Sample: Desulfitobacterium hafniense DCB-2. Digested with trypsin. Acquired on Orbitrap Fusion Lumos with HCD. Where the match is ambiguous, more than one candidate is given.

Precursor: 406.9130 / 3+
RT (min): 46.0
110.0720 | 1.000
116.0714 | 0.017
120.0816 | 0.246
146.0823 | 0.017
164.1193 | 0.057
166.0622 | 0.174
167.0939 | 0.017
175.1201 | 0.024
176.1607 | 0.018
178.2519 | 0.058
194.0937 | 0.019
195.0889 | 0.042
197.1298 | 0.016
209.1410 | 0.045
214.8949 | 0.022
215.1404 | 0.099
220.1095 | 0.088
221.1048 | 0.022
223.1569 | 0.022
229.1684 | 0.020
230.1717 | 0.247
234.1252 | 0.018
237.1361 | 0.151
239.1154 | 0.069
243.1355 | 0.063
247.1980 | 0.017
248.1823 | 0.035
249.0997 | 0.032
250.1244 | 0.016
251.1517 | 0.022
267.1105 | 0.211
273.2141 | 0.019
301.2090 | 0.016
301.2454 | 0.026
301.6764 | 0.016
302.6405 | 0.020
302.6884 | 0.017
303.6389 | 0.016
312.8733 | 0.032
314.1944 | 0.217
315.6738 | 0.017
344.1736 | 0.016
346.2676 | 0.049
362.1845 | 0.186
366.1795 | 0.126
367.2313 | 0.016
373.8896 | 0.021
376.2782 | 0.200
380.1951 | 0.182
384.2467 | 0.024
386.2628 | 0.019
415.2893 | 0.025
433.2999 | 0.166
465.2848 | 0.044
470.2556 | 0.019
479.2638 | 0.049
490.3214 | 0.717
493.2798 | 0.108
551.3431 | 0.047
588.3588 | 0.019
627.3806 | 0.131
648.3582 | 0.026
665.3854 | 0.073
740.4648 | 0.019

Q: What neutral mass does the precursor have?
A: 1217.717 Da [(m/z − 1.00728) × 3].

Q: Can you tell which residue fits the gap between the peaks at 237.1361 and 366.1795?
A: Difference 129.0434, in line with glutamate (E) (residue mass 129.0426).

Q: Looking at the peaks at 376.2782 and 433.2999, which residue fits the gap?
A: Observed 57.0217, residue mass 57.0215, matched to glycine (G).

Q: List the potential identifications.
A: VHELIHGGK[+229.1629]
Estimated confidence: high, 99%

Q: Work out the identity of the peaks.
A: 376.2782 [y1] | 433.2999 [y2] | 490.3214 [y3] | 627.3806 [y4] | 314.1944 [y4^2+] | 740.4648 [y5] | 373.8896 [y8^3+] | 237.1361 [b2] | 366.1795 [b3] | 479.2638 [b4] | 415.2893 [y2-18] | 209.1410 [a2] | 167.0939 [internal HG-28] | 195.0889 [internal HG] | 215.1404 [internal EL-28] | 223.1569 [internal IH-28] | 239.1154 [internal HE-28] | 243.1355 [internal EL] | 249.0997 [internal HE-18] | 251.1517 [internal IH] | 267.1105 [internal HE] | 362.1845 [internal HEL-18] | 380.1951 [internal HEL] | 493.2798 [internal HELI] | 110.0720 [H immonium] | 230.1717 [whole tag]